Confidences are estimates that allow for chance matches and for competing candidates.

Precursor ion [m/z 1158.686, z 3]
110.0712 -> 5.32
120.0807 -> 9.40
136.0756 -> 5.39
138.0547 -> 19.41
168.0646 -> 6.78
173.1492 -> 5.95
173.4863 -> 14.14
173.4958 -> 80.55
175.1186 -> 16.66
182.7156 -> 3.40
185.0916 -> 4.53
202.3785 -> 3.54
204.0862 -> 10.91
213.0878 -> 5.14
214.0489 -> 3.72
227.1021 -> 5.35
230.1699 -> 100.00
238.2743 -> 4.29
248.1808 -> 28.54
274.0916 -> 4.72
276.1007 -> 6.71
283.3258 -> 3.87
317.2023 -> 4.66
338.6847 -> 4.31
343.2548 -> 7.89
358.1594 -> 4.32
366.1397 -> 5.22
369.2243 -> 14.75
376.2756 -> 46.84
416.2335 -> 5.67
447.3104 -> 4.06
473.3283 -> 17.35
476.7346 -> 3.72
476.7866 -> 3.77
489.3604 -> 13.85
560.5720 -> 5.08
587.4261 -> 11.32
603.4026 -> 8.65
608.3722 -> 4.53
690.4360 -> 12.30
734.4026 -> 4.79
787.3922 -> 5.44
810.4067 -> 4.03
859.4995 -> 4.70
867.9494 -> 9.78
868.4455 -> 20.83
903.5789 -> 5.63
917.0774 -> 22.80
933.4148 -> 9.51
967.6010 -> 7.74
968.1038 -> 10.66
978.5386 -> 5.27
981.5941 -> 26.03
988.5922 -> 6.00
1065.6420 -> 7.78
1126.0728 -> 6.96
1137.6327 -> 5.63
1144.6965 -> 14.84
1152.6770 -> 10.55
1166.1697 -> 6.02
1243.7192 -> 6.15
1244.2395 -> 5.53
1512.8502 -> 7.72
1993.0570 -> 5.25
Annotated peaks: 376.2756 y1, 489.3604 y2, 603.4026 y3, 690.4360 y4, 988.5922 y7, 1512.8502 y12, 587.4261 b1, 1144.6965 b6, 608.3722 b7²⁺, 917.0774 b10²⁺, 981.5941 b11²⁺, 1065.6420 b13²⁺, 1243.7192 b16²⁺, 1152.6770 p-H2O³⁺, 358.1594 int ELD, 120.0807 imm(F), 230.1699 whole tag
Candidates, best first:
1. [TMT6plex]-K[TMT6plex]ISELDAFLK[TMT6plex]EPALNEANLSNLK[TMT6plex] [secure]
Calculated monoisotopic mass: 3473.0316 Da | Matched intensity: 42% | Cleavages seen: 11 of 22 | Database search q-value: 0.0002 | Residues the ladder does not order: I2-D6, F8-K10, P12-A13, L14-E16, A17-L19

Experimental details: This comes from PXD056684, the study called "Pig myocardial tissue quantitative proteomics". Sample origin: Sus scrofa domesticus. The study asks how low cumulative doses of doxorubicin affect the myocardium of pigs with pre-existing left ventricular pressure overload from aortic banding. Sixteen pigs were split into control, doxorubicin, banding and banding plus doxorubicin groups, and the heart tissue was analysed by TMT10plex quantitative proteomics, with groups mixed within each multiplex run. Conditions of this sample: strain: Large White; material: myocardial tissue. Proteins were subjected to digestion with trypsin. The instrument in this experiment was Orbitrap Fusion; ions were fragmented by HCD.